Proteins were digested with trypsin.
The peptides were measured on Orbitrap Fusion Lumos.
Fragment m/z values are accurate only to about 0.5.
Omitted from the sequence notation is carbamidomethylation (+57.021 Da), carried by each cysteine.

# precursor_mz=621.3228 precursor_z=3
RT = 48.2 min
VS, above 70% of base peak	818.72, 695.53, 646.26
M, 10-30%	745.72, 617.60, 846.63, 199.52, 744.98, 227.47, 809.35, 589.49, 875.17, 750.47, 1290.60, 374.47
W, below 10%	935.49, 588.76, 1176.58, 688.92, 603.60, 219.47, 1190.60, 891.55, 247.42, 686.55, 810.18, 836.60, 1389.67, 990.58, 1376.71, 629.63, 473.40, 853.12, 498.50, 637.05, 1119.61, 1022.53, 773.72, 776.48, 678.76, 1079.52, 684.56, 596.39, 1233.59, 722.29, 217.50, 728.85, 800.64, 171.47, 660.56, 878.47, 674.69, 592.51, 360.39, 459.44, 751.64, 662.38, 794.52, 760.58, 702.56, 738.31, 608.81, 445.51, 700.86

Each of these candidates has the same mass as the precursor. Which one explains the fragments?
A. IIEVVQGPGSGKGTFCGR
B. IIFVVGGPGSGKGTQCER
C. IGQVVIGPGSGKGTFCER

Candidate B: IIFVVGGPGSGKGTQCER.

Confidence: 0.99
What each peak is: b2 = 227.47, b3 = 374.47, b4 = 473.40, y11^2+ = 588.76, y4 = 592.51, y12^2+ = 617.60, b6 = 629.63, y13^2+ = 646.26, b7 = 686.55, y14^2+ = 695.53, y15^2+ = 744.98, y6 = 750.47, y6 13C = 751.64, y16^2+ = 818.72, y17^2+ = 875.17, y7 = 878.47, y8 = 935.49, y9 = 1022.53, y10 = 1079.52, y11 = 1176.58, y12 = 1233.59, y13 = 1290.60, y14 = 1389.67